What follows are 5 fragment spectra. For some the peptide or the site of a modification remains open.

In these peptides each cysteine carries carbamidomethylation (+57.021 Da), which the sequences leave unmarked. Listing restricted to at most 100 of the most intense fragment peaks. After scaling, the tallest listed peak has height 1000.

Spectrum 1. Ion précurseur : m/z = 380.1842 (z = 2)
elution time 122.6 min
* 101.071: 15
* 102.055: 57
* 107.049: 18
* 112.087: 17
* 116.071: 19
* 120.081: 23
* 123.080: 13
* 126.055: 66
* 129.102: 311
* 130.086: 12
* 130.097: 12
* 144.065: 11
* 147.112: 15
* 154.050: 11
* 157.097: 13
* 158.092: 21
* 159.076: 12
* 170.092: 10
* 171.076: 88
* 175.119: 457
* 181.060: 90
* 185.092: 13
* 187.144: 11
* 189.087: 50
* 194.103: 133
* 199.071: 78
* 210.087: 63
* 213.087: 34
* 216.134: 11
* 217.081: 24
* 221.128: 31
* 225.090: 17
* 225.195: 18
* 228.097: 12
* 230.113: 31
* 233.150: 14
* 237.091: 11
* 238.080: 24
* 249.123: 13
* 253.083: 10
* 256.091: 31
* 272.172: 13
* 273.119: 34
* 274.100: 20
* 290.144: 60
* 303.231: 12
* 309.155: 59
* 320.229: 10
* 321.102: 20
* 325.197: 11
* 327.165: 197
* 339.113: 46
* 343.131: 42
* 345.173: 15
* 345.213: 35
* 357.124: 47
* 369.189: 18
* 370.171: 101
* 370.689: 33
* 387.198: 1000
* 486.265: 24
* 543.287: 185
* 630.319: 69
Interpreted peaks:
  175.119 y1
  290.144 y2
  387.198 y3
  486.265 y4
  543.287 y5
  630.319 y6
  217.081 b2
  274.100 b3
  158.092 y1-NH3
  273.119 y2-NH3
  369.189 y3-H2O
  370.171 y3-NH3
  199.071 b2-H2O
  256.091 b3-H2O
  102.055 a1
  189.087 a2
  129.102 internal-GV-CO
  157.097 internal-GV
  185.092 internal-PD-CO
  213.087 internal-PD
  112.087 immonium R-NH3
Best match: ESGVPDR
ID confidence: confident
Intensity explained: 66% | Observed mass: 758.354 Da

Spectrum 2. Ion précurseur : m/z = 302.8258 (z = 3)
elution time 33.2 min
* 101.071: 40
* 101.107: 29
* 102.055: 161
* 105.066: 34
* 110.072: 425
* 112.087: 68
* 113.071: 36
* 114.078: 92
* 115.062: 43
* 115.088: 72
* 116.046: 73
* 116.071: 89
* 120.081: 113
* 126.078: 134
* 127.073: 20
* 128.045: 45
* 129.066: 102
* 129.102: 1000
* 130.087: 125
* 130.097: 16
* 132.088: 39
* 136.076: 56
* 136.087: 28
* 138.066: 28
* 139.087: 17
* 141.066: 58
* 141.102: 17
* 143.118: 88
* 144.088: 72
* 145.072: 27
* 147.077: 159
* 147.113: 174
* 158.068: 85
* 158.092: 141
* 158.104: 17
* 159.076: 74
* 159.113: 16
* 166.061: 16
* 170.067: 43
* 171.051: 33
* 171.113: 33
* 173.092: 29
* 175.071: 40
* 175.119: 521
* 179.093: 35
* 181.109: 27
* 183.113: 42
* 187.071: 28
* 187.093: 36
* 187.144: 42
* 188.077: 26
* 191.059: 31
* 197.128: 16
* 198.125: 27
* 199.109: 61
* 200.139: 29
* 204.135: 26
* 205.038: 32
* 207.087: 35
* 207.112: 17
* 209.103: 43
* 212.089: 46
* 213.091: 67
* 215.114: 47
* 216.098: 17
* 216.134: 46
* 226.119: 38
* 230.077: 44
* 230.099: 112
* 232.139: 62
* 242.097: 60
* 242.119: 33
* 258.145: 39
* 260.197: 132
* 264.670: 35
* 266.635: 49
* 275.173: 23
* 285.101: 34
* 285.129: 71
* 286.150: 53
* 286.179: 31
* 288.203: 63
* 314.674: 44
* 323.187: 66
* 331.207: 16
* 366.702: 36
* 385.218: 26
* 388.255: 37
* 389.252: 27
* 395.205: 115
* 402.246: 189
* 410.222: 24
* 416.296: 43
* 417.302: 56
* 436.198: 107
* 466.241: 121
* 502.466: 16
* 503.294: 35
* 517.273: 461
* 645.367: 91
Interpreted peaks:
  175.119 y1
  288.203 y2
  402.246 y3
  517.273 y4
  645.367 y5
  323.187 y5^2
  366.702 y6^2
  410.222 y7^2
  175.071 b2
  158.092 y1-NH3
  385.218 y3-NH3
  314.674 y5-NH3^2
  147.077 a2
  101.107 immonium K
  112.087 immonium R-NH3
Best match: SSSKDNIR
ID confidence: confident
Intensity explained: 25% | Observed mass: 905.456 Da

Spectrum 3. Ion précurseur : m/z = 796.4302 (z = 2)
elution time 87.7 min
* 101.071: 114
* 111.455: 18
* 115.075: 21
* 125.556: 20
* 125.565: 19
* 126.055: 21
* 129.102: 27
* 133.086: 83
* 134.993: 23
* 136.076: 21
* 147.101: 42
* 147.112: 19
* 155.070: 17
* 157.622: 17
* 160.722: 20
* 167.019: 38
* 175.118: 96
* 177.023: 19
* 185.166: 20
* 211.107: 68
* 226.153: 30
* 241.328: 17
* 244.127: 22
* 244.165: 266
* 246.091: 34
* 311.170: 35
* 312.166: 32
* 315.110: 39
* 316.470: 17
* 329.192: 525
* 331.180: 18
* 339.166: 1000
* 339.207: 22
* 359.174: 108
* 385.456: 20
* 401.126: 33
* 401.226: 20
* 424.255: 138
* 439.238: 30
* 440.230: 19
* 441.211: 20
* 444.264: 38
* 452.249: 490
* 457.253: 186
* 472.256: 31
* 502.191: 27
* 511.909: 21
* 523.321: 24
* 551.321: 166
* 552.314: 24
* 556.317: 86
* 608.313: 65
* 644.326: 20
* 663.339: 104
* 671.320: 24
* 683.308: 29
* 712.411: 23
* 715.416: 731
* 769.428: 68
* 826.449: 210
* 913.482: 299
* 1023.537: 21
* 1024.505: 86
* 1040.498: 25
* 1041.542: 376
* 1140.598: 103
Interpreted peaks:
  175.118 y1
  329.192 y3
  457.253 y4
  556.317 y5
  712.411 y7
  769.428 y8
  826.449 y9
  913.482 y10
  1041.542 y11
  211.107 b2
  339.166 b3
  452.249 b4
  551.321 b5
  312.166 y3-NH3
  439.238 y4-H2O
  1023.537 y11-H2O
  1024.505 y11-NH3
  311.170 a3
  424.255 a4
  523.321 a5
  101.071 immonium Q
Best match: (-17.03)-QVQLVQSGGGVVQPGR
ID confidence: confident
Intensity explained: 63% | Observed mass: 1590.846 Da

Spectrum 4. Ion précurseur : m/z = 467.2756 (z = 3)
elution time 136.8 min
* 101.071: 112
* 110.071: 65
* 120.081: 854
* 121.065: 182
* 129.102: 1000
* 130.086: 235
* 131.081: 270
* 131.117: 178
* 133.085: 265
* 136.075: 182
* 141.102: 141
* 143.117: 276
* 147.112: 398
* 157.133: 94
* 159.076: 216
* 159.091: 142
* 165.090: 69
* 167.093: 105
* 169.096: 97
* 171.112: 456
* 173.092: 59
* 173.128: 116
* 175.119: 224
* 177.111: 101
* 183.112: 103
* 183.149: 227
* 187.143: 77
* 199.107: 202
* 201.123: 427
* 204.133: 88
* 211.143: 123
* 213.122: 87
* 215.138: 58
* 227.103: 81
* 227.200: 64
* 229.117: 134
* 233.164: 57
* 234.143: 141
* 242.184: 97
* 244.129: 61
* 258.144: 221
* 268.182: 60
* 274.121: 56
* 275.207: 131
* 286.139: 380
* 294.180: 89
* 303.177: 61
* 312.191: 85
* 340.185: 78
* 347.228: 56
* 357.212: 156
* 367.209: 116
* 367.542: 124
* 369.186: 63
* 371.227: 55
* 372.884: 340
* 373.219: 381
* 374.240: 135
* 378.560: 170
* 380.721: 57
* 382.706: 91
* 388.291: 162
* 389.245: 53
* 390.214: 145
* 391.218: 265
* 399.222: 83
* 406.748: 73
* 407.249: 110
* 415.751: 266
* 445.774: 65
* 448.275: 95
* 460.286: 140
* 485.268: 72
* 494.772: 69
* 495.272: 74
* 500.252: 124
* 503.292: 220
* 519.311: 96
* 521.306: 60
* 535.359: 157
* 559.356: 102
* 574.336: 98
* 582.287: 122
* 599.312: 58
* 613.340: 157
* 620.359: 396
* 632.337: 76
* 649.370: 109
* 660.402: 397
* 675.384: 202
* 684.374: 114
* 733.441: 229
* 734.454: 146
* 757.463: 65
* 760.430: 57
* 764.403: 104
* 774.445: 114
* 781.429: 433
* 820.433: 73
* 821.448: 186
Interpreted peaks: no ion series assigned
Best match: none found
Observed mass: 1398.805 Da
Several fragments fit a peptide of similar m/z: TPLTATLSK, charge 2, m/z 466.28; its peaks: y1 147.112, b2 199.107, y2 234.143, b3 312.191, y3 347.228, y4 448.275, y5 519.311, y6 620.359, y7 733.441

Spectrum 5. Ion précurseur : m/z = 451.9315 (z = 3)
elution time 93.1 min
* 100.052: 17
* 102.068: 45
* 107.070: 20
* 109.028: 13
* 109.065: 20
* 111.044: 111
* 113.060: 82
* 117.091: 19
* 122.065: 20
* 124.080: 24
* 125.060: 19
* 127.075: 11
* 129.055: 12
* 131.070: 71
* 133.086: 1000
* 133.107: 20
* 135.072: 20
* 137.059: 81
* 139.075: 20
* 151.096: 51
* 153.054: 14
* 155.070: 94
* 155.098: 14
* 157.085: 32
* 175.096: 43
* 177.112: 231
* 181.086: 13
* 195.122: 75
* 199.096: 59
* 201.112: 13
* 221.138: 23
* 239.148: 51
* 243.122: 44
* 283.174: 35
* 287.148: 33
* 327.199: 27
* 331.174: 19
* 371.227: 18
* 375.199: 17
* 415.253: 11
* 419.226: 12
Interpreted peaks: no ion series assigned
Best match: no peptide assigned
Observed mass: 1352.773 Da

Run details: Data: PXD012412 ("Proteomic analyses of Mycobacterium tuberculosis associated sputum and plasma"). Species listed for the study: Mycobacterium tuberculosis and Homo sapiens. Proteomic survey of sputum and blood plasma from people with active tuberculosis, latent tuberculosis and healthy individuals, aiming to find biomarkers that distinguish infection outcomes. The enzyme used for digestion was trypsin. Fragment spectra were generated by HCD and measured on Q Exactive.